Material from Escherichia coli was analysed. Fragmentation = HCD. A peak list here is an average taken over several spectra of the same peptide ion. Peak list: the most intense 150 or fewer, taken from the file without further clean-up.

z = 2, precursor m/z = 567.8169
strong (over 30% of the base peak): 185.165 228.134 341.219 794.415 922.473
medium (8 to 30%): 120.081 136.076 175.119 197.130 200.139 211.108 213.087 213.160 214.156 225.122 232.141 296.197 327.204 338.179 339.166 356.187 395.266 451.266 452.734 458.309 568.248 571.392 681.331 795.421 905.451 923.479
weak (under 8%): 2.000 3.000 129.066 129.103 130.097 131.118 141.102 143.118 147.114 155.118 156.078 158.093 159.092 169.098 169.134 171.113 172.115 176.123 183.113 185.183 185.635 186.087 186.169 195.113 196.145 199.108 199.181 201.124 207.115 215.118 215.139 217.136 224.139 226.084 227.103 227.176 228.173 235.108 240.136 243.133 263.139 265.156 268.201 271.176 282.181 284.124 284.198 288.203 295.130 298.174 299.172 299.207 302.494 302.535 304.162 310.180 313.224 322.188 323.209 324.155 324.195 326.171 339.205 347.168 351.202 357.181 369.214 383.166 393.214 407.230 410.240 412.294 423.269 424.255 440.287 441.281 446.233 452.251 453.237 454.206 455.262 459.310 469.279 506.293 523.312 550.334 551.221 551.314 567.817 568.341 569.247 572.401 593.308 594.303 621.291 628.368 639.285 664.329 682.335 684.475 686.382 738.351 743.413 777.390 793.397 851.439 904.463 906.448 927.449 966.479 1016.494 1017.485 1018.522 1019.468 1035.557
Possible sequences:
  VLQLINAY(+44.99)R | firm
Chemical formula: C50H83N15O15 | Monoisotopic mass: 1133.6193 Da | Bond coverage: 7 of 8 | Protein match: 2-oxoglutarate dehydrogenase E1 component (sucA, P0AFG3) | Taxon: Escherichia coli
Fragment annotation: 136.08 [immonium Y], 158.09 [y1-17], 175.12 [y1], 176.12 [y1 iso1], 185.17 [a2], 213.16 [b2], 299.17 [int(INA)], 313.22 [a3], 323.21 [b3-18], 324.20 [b3-17], 341.22 [b3], 383.17 [y2], 454.21 [y3], 469.28 [int(QLIN)], 551.22 [y4-17], 567.82 [prec^2+], 681.33 [y5], 682.34 [y5 iso1], 777.39 [y6-17], 794.42 [y6], 795.42 [y6 iso1], 905.45 [y7-17], 906.45 [y7-17 iso1], 922.47 [y7], 923.48 [y7 iso1], 1018.52 [y8-17], 1035.56 [y8]